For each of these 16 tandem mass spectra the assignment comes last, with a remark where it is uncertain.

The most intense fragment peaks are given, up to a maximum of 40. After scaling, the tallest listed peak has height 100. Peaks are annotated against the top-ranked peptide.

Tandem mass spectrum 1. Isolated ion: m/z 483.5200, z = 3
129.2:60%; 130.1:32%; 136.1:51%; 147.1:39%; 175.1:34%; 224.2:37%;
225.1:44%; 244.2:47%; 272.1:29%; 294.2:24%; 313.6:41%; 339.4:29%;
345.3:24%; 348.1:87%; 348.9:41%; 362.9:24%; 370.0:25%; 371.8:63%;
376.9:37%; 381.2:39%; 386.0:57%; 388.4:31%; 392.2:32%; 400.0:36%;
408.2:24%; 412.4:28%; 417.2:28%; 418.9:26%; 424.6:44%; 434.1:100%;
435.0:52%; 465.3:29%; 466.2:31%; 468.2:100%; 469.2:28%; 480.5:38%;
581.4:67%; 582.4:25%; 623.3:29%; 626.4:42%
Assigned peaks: 175.1 y(1), 225.1 b(2), 244.2 y(2)-H3PO4, 294.2 b(3)-H3PO4, 370.0 b(10)+++, 381.2 y(3)-H3PO4, 386.0 b(7)++, 392.2 b(3), 468.2 y(4)-H3PO4, 469.2 y(4)-H3PO4 13C, 581.4 y(5)-H3PO4, 582.4 y(5)-H3PO4 13C
Potential peptides:
#1 HSS(ph)PSGHLSHS(ph)R	0.85
#2 HS(ph)SPSGHLSHS(ph)R	0.05
The peaks do not settle the modification site.
Elemental formula: C52H83N21O24P2; Order not shown by the fragments: H1-S2, P4-H7, L8-H10

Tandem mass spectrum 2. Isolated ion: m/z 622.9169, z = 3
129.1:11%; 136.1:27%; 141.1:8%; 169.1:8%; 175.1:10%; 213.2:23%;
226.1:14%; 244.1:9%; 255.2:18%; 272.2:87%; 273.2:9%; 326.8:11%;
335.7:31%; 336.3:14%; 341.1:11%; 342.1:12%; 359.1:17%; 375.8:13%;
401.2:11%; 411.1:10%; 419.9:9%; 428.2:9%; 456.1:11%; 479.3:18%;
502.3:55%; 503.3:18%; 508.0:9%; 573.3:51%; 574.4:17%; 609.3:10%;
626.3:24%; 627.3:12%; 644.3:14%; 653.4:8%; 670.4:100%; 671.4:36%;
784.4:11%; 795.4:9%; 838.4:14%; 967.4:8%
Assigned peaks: 175.1 y(1), 226.1 b(2)-H2O, 244.1 b(2), 255.2 y(2)-NH3, 272.2 y(2), 335.7 y(6)++, 341.1 b(3)-H2O, 342.1 b(3)-NH3, 359.1 b(3), 401.2 y(3), 428.2 b(4)-H3PO4, 502.3 y(4), 503.3 y(4) 13C, 573.3 y(5), 574.4 y(5) 13C, 644.3 b(6)-H3PO4, 653.4 y(6)-NH3, 670.4 y(6), 784.4 y(7)
Potential peptides:
#1 DKDS(ph)SEPDENPATEPR	0.50
#2 DKDSS(ph)EPDENPATEPR	0.45
The peaks do not settle the modification site.

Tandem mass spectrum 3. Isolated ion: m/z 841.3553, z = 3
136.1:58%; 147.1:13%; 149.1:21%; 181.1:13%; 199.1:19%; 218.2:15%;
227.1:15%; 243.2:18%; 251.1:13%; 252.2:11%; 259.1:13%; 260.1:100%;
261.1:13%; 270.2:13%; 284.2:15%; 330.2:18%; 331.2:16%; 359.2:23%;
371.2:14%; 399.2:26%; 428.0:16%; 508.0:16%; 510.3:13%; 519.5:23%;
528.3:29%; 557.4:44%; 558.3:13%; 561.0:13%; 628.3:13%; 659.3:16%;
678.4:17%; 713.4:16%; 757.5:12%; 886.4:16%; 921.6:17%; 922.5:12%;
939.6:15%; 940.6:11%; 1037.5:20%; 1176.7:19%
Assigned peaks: 147.1 y(1), 218.2 y(2), 243.2 b(2)-NH3, 260.1 b(2), 359.2 b(3), 519.5 y(9)++, 557.4 y(5), 558.3 y(5) 13C, 561.0 y(10)-H3PO4++, 628.3 b(6), 713.4 y(7)-H3PO4, 757.5 b(7), 886.4 b(8), 939.6 y(9)-H3PO4, 1037.5 y(9)
Potential peptides:
#1 MQVPTAEEMSSLT(ph)PESS(ph)PELAK	0.60
#2 MQVPTAEEMSS(ph)LTPESS(ph)PELAK	0.20
#3 MQVPTAEEMS(ph)SLTPESS(ph)PELAK	0.15
The peaks do not settle the modification site.

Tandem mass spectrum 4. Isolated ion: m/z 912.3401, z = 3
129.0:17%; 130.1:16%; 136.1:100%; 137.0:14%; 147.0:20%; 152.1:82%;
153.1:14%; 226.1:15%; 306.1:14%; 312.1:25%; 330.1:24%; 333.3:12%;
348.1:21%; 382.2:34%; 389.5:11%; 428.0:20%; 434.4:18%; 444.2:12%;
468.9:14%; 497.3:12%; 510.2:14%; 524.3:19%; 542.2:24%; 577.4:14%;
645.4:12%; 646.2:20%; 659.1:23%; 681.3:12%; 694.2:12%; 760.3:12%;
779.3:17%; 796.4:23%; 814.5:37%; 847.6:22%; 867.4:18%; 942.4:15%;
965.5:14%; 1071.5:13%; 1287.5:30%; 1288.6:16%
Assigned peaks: no ion series assigned
Potential peptides: no confident match

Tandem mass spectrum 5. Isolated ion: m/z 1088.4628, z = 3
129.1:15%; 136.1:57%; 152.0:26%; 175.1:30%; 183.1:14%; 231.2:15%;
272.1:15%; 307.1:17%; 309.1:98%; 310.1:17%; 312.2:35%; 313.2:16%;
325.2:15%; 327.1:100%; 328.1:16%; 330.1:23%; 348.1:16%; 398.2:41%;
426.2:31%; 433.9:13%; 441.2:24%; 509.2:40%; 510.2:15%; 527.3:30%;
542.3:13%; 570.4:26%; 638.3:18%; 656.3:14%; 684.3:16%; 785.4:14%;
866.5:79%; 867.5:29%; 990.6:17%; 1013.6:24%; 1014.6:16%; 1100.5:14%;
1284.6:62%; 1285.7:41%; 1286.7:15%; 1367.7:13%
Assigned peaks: no ion series assigned
Potential peptides: no reliable match

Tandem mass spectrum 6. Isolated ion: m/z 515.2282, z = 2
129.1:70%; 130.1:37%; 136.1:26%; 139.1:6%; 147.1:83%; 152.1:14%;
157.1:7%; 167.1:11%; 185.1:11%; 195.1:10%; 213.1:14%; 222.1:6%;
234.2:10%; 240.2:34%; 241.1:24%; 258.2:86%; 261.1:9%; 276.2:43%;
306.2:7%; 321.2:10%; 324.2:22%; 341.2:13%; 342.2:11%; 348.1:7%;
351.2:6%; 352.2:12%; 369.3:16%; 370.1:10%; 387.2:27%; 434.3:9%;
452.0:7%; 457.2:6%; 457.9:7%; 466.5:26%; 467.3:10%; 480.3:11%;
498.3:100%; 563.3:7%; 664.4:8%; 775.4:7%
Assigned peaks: 129.1 y(1)-H2O, 147.1 y(1), 167.1 b(2)-H3PO4, 234.2 y(2), 321.2 y(3), 348.1 b(3)-H2O, 369.3 b(4)-H3PO4, 434.3 y(4), 466.5 precursor-H3PO4++, 498.3 b(5)-H3PO4, 563.3 y(5), 664.4 y(6)
Potential peptides:
#1 S(ph)PTTELSSK	0.90
#2 SPT(ph)TELSSK	0.10
The peaks do not settle the modification site.
Elemental formula: C39H69N10O20P; Order not shown by the fragments: S1-T3

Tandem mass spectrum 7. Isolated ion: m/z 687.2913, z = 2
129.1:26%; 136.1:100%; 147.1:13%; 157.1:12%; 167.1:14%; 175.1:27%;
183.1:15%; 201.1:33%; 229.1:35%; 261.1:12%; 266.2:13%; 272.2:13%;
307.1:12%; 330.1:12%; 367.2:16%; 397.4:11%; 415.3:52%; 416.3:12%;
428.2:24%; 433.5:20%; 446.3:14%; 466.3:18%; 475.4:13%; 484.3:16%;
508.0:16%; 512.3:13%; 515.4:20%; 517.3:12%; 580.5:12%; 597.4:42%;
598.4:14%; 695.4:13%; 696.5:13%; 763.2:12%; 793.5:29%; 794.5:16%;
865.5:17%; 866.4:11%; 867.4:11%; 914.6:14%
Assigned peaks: 129.1 y(1)-H2O, 147.1 y(1), 201.1 a(2), 229.1 b(2), 261.1 y(2), 397.4 y(8)-H3PO4++ or y(4)-H2O, 415.3 y(4), 416.3 y(4) 13C, 446.3 y(8)++, 484.3 y(5)-H3PO4, 580.5 b(5), 597.4 y(6)-H3PO4, 598.4 y(6)-H3PO4 13C, 695.4 y(6), 696.5 y(7)-H3PO4, 793.5 y(8)-H3PO4
Potential peptides:
#1 LDSS(ph)PVLS(ph)PGNK	0.65
#2 LDS(ph)SPVLS(ph)PGNK	0.35
The peaks do not settle the modification site.

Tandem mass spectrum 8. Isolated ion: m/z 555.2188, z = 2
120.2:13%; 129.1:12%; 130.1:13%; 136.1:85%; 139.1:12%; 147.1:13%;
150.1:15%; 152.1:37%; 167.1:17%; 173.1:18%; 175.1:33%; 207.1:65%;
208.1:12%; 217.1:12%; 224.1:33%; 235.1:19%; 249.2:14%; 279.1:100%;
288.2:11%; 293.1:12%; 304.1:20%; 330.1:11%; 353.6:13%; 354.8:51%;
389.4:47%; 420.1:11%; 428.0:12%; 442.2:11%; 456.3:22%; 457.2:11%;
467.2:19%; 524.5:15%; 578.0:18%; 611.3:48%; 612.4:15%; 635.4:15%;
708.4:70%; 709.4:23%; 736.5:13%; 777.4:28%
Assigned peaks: 136.1 Y immonium, 175.1 y(1), 207.1 a(2), 217.1 b(2)-H2O, 235.1 b(2), 304.1 y(2) or b(3)-H3PO4, 354.8 y(6)++, 389.4 y(7)-H3PO4++, 467.2 y(3), 611.3 y(5), 612.4 y(5) 13C, 708.4 y(6), 709.4 y(6) 13C, 777.4 y(7)-H3PO4
Potential peptides:
#1 SFS(ph)PGSYER	0.98
Elemental formula: C45H65N12O19P; Order not shown by the fragments: S1-F2, G5-S6, Y7-E8

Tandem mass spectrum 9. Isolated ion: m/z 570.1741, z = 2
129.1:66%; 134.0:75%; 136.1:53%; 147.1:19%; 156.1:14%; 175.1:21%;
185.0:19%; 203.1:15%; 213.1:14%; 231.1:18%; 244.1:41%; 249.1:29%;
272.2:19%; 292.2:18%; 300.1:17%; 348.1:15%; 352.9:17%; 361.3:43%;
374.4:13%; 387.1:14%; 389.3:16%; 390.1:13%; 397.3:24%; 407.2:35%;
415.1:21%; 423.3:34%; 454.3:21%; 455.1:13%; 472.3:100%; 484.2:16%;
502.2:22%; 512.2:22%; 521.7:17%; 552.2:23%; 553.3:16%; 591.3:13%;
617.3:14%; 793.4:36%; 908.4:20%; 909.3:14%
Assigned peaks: 134.0 y(1), 136.1 Y immonium, 231.1 y(2)-H2O, 249.1 y(2), 292.2 b(2), 389.3 b(3)-H2O, 397.3 b(7)-H3PO4++, 407.2 b(3), 591.3 b(5)-H2O, 793.4 b(7)-H3PO4, 908.4 b(8)-H3PO4, 909.3 b(8)-H3PO4 13C
Potential peptides:
#1 KYDSDS(ph)DDD	0.60
#2 KYDS(ph)DSDDD	0.40
The peaks do not settle the modification site.

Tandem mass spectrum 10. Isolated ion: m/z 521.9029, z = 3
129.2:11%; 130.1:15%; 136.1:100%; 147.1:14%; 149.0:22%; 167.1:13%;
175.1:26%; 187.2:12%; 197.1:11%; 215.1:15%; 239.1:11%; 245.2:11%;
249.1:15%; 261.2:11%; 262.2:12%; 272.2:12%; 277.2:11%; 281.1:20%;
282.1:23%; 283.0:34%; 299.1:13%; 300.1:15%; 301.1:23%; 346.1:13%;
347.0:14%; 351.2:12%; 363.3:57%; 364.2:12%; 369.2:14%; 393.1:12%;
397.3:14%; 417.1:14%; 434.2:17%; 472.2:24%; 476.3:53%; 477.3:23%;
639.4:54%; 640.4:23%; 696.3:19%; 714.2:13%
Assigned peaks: 136.1 Y immonium, 175.1 y(1), 215.1 a(2), 245.2 y(2)-NH3, 262.2 y(2), 272.2 a(3), 282.1 b(3)-H2O, 300.1 b(3) or b(6)-H3PO4++, 363.3 y(3), 364.2 y(3) 13C, 369.2 b(4)-H3PO4, 434.2 y(7)++, 476.3 y(4), 477.3 y(4) 13C, 639.4 y(5), 640.4 y(5) 13C, 714.2 b(7)-H3PO4
Potential peptides:
#1 ELGS(ph)TEDIYITSR	0.70
#2 ELGST(ph)EDIYITSR	0.25
The peaks do not settle the modification site.

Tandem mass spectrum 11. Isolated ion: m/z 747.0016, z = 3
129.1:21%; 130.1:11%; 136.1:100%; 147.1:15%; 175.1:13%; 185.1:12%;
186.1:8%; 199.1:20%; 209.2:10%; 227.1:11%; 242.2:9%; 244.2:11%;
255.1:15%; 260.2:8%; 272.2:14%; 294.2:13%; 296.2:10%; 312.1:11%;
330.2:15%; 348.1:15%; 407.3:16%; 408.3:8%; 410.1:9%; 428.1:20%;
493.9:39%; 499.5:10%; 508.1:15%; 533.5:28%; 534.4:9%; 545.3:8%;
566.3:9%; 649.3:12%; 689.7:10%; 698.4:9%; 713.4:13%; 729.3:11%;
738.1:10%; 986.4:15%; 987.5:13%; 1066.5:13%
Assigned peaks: no ion series assigned
Potential peptides: unknown

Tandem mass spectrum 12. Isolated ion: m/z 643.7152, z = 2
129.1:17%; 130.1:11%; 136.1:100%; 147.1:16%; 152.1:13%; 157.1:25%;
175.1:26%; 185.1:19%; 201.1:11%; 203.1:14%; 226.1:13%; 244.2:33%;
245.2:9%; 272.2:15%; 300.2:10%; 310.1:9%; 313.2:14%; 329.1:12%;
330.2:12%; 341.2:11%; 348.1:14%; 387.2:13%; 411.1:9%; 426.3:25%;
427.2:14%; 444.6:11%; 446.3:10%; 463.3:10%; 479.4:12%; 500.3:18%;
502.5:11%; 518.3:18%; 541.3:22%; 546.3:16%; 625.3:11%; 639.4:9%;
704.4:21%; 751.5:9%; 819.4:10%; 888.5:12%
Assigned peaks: 129.1 y(1)-H2O, 136.1 Y immonium, 147.1 y(1), 175.1 a(2), 185.1 b(2)-H2O, 203.1 b(2), 226.1 y(2)-H2O, 244.2 y(2), 272.2 b(3)-H3PO4, 313.2 y(3)-H3PO4, 387.2 b(4)-H3PO4, 411.1 y(3), 426.3 y(4)-H3PO4, 541.3 y(5)-H3PO4, 639.4 y(5), 704.4 y(6)-H3PO4, 819.4 y(7)-H3PO4
Potential peptides:
#1 SDS(ph)DYDLS(ph)PK	0.90
#2 S(ph)DSDYDLS(ph)PK	0.10
The peaks do not settle the modification site.
Elemental formula: C47H73N11O27P2; Order not shown by the fragments: S1-D2, S3-Y5, D6-L7

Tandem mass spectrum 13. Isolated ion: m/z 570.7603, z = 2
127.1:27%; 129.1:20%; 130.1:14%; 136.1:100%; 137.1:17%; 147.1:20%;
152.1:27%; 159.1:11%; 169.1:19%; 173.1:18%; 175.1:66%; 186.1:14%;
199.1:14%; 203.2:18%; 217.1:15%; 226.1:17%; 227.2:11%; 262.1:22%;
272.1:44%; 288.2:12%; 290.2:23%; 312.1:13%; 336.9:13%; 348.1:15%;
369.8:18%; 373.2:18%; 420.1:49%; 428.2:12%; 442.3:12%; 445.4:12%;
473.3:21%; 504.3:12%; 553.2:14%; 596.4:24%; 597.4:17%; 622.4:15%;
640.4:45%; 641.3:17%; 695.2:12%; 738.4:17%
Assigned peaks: 175.1 y(1) or a(2), 203.2 b(2), 262.1 a(3), 272.1 b(3)-H2O or y(5)-H3PO4++, 290.2 b(3), 369.8 y(6)++, 373.2 y(3), 442.3 y(4)-H3PO4, 640.4 y(6)-H3PO4, 641.3 y(5), 738.4 y(6)
Potential peptides:
#1 AMSIPTS(ph)PTR	0.90
#2 AMSIPT(ph)SPTR	0.05
The peaks do not settle the modification site.
Elemental formula: C44H78N13O18PS; Order not shown by the fragments: A1-M2, T6-S7, P8-R10

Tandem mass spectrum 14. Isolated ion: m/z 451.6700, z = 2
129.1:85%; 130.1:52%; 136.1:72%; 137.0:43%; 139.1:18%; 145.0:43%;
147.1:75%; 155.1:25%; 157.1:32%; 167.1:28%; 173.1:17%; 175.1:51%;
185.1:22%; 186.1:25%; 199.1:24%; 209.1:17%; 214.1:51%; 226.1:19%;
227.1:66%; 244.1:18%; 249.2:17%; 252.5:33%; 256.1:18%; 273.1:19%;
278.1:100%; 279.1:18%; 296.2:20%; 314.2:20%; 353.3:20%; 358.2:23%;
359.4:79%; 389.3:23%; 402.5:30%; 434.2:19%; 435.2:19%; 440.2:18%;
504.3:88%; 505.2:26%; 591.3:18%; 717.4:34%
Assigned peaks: 129.1 y(1)-H2O, 147.1 y(1), 214.1 b(3)-H3PO4, 252.5 y(4)++, 278.1 y(2), 296.2 y(5)++, 389.3 y(3)-H2O, 504.3 y(4), 505.2 y(4) 13C, 591.3 y(5)
Potential peptides:
#1 S(ph)GSSPEMK	0.50
#2 SGS(ph)SPEMK	0.40
#3 SGSS(ph)PEMK	0.05
The peaks do not settle the modification site.

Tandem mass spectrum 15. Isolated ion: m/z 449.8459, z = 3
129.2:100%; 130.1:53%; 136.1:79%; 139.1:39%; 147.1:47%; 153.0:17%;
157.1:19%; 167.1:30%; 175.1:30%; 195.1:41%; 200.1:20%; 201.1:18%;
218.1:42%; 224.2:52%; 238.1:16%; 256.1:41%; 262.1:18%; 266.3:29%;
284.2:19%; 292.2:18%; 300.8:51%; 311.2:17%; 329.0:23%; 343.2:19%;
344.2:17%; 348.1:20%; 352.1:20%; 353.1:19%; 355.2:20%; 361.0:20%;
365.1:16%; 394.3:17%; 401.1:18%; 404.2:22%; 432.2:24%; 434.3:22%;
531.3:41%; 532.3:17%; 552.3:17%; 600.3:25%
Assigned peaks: 129.2 y(1)-H2O, 147.1 y(1), 167.1 b(2)-H3PO4, 200.1 y(2)-H2O, 218.1 y(2), 224.2 b(3)-H3PO4, 266.3 y(5)++, 300.8 y(6)-H3PO4++, 434.3 y(4), 531.3 y(5), 532.3 y(5) 13C, 552.3 b(11)-H3PO4++ or b(6)-H3PO4, 600.3 y(6)-H3PO4
Potential peptides:
#1 S(ph)PGEAKS(ph)PSEAK	0.99
Elemental formula: C49H84N14O26P2; Order not shown by the fragments: S1-S7, S9-E10

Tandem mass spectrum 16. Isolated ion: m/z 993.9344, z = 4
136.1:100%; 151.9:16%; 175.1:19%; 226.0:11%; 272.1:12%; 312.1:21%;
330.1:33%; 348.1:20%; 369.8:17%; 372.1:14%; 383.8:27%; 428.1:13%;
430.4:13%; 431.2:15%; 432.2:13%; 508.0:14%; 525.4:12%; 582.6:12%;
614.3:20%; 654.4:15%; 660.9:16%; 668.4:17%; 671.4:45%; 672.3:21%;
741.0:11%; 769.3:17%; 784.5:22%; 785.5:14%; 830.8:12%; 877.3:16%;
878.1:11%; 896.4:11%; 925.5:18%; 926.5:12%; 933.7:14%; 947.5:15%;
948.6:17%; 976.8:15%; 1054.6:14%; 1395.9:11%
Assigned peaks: no ion series assigned
Potential peptides: unknown

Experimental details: Taxon: Mus musculus. The measurements were made on Orbitrap Fusion Lumos. Fragment tolerance: 0.5 m/z.